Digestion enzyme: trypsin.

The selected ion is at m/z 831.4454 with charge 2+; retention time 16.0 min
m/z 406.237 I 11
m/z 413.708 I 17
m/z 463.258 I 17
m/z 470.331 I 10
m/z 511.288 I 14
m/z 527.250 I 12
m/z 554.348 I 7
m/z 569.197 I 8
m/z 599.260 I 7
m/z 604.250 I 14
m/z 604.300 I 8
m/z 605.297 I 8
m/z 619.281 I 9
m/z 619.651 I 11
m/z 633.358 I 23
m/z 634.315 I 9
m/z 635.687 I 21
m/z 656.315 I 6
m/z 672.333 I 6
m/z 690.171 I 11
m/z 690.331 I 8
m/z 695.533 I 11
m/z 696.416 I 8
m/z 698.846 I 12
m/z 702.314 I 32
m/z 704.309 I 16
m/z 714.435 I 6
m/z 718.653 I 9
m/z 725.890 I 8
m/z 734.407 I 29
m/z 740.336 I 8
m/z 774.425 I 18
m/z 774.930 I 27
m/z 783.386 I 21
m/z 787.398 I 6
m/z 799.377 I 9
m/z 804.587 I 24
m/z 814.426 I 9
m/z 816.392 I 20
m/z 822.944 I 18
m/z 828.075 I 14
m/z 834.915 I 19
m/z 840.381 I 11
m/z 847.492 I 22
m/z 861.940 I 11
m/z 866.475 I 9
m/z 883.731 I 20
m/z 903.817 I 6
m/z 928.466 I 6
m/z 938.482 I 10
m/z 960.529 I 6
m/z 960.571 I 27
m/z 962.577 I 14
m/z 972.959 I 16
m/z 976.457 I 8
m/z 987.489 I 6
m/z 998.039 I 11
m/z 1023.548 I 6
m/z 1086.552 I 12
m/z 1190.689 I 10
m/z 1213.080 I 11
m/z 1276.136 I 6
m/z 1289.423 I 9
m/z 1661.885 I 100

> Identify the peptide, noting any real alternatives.
NPFDEVIITGLGSATK
Chance of being right: 0.99

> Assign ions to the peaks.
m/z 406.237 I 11 y4+
m/z 413.708 I 17 ?
m/z 463.258 I 17 y5+
m/z 470.331 I 10 ?
m/z 511.288 I 14 ?
m/z 527.250 I 12 ?
m/z 554.348 I 7 ?
m/z 569.197 I 8 ?
m/z 599.260 I 7 ?
m/z 604.250 I 14 ?
m/z 604.300 I 8 ?
m/z 605.297 I 8 ?
m/z 619.281 I 9 ?
m/z 619.651 I 11 ?
m/z 633.358 I 23 y7+
m/z 634.315 I 9 ?
m/z 635.687 I 21 ?
m/z 656.315 I 6 ?
m/z 672.333 I 6 ?
m/z 690.171 I 11 ?
m/z 690.331 I 8 ?
m/z 695.533 I 11 ?
m/z 696.416 I 8 ?
m/z 698.846 I 12 ?
m/z 702.314 I 32 b6+
m/z 704.309 I 16 ?
m/z 714.435 I 6 ?
m/z 718.653 I 9 ?
m/z 725.890 I 8 y14++
m/z 734.407 I 29 y8+
m/z 740.336 I 8 ?
m/z 774.425 I 18 y15++
m/z 774.930 I 27 y15++ 13C
m/z 783.386 I 21 ?
m/z 787.398 I 6 ?
m/z 799.377 I 9 ?
m/z 804.587 I 24 ?
m/z 814.426 I 9 ?
m/z 816.392 I 20 ?
m/z 822.944 I 18 p-NH3++
m/z 828.075 I 14 ?
m/z 834.915 I 19 ?
m/z 840.381 I 11 ?
m/z 847.492 I 22 y9+
m/z 861.940 I 11 ?
m/z 866.475 I 9 ?
m/z 883.731 I 20 ?
m/z 903.817 I 6 ?
m/z 928.466 I 6 b8+
m/z 938.482 I 10 ?
m/z 960.529 I 6 ?
m/z 960.571 I 27 y10+
m/z 962.577 I 14 ?
m/z 972.959 I 16 ?
m/z 976.457 I 8 ?
m/z 987.489 I 6 ?
m/z 998.039 I 11 ?
m/z 1023.548 I 6 ?
m/z 1086.552 I 12 b10+
m/z 1190.689 I 10 ?
m/z 1213.080 I 11 ?
m/z 1276.136 I 6 ?
m/z 1289.423 I 9 ?
m/z 1661.885 I 100 p+

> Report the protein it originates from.
DNA/RNA-binding protein Alba 3, putative (ALBA3, A0A0Y9YAR9), residues 42 to 57.

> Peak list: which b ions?
b6, b8 and b10.